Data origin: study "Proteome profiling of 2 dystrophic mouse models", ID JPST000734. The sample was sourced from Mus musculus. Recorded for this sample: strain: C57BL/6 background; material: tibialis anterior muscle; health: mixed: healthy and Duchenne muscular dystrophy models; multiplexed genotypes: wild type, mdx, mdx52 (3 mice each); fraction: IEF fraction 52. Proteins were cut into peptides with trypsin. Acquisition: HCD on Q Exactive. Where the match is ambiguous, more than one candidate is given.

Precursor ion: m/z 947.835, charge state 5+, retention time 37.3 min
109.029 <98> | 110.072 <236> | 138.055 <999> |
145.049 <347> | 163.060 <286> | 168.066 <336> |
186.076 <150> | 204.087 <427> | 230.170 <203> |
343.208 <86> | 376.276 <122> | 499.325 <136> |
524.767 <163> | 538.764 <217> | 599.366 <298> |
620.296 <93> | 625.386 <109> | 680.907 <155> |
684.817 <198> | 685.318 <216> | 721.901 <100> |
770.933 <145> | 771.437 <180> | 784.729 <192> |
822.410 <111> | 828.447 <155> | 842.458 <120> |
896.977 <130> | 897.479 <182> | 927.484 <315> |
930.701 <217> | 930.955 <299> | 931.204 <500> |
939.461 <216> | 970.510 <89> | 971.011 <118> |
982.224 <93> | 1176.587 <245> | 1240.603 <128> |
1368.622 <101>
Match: unidentified